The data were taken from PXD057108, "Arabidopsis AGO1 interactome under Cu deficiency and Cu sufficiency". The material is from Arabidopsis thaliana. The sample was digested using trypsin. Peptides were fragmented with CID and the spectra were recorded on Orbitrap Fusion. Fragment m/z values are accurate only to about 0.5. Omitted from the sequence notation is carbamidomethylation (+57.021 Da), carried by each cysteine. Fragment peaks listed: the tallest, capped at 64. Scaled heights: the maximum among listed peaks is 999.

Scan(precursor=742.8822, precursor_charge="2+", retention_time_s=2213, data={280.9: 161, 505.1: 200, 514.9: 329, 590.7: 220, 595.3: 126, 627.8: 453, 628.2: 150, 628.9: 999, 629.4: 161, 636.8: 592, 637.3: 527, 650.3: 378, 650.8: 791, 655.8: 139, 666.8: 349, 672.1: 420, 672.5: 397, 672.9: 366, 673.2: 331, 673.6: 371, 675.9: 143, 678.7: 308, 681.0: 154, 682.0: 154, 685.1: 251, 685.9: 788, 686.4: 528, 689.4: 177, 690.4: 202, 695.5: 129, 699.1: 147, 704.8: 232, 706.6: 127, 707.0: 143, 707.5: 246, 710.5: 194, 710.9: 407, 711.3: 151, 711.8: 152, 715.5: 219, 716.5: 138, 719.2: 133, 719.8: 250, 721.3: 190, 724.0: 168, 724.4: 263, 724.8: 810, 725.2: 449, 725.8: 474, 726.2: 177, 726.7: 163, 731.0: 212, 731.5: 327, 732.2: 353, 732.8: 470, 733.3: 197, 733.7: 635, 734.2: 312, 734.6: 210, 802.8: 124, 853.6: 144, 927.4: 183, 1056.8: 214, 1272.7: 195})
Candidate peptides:
1. LVSEEGHCVVSLR, high
Molecular formula: C62H105N19O21S
Calculated mass: 1483.7453 Da
Precursor error: +3.1 ppm
Intensity explained: 12%
Assignments:
  927.4 y8
  1056.8 y9
  1272.7 y11
  636.8 y11^2
  686.4 y12^2
  733.7 p-H2O^2